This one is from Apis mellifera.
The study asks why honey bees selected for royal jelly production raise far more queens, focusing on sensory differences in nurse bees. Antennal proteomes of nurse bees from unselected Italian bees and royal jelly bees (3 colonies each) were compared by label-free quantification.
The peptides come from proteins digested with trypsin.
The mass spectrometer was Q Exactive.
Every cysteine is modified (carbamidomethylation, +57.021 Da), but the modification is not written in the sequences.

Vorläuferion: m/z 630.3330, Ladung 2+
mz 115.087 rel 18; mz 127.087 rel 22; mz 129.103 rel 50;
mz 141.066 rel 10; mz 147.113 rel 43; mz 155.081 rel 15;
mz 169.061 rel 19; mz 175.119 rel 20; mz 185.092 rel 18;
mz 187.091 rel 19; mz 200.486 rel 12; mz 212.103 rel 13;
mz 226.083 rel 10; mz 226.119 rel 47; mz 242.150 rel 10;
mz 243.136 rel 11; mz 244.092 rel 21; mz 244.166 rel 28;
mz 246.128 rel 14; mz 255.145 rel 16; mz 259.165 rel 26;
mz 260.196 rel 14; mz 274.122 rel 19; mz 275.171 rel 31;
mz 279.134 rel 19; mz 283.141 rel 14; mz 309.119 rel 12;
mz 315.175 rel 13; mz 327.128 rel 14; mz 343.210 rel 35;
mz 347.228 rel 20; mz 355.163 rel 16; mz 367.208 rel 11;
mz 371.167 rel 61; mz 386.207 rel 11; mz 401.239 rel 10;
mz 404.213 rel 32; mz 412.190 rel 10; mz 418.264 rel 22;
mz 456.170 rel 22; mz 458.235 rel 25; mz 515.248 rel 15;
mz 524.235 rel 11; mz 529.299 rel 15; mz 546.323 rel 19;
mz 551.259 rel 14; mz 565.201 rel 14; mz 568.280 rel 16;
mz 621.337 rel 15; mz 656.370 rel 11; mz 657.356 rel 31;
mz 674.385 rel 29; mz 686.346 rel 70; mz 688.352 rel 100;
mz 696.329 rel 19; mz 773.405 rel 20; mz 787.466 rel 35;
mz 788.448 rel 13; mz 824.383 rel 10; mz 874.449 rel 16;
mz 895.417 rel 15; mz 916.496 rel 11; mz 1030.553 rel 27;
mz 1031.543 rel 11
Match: QTNELQQASLK 99%
PTMs: none | Chemical formula: C52H90N16O20 | Calculated monoisotopic mass: 1258.6517 Da | Neutral mass: 1258.651 Da
Peak annotations:
129.103 y1-H2O
147.113 y1
212.103 b2-H2O
260.196 y2
327.128 b3-NH3
347.228 y3
401.239 y4-NH3
418.264 y4
456.170 b4-NH3
529.299 y5-NH3
546.323 y5
568.280 b5-H2O
621.337 parent-H2O(2+)
656.370 y6-H2O
657.356 y6-NH3
674.385 y6
696.329 b6-H2O
787.466 y7
824.383 b7-H2O
895.417 b8-H2O
916.496 y8
1030.553 y9